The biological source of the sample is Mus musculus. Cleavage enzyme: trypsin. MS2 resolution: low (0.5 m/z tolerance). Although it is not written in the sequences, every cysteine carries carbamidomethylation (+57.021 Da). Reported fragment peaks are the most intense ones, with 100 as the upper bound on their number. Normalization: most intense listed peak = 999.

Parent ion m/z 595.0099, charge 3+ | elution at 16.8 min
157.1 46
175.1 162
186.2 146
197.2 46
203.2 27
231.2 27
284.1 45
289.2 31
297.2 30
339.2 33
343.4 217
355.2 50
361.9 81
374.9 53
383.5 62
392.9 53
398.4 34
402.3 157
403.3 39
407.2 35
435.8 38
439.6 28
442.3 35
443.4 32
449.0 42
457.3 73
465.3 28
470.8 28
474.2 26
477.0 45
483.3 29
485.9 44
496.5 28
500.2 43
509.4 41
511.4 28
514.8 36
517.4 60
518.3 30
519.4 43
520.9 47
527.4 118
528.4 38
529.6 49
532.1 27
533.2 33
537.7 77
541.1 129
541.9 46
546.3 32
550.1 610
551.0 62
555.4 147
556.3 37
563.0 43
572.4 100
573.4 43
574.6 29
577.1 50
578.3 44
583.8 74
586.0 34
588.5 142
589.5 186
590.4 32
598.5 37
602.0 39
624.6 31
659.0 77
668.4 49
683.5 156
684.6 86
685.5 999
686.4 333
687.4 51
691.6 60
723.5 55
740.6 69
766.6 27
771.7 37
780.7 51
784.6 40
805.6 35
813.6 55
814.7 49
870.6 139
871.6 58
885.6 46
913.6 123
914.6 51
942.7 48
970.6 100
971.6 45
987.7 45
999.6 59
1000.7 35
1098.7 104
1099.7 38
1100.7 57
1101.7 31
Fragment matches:
y1 +R 175.1
y3 +VK 402.3
y4 +D 517.4
y5 +A 588.5
y6 +P 685.5
y6 2+ 343.4
y7 +K 813.6
y8 +G 870.6
y8 2+ 435.8
y9 +E 999.6
y10 +T 1100.7
b3 +RPT 355.2
b4 +S 442.3
b5 +I 555.4
b6 +K 683.5
b7 +T 784.6
b8 +E 913.6
b9 +G 970.6
b9 2+ 485.9
b10 +K 1098.7
b10 2+ 550.1
b7-H2O 766.6
b10-H2O 2+ 541.1
a5 527.4
y3 isotope 403.3
b5 isotope 556.3
b6 isotope 684.6
y6 isotope 686.4
y8 isotope 871.6
b8 isotope 914.6
b9 isotope 971.6
y9 isotope 1000.7
b10 isotope 1099.7
y10 isotope 1101.7
Candidate: RPTSIKTEGKPADVKR
Confidence in the match: 99%
Molecular formula: C76H135N25O24; Calculated mass: 1782.0112 Da; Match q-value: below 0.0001; Residues the ladder does not order: R1-T3, V14-K15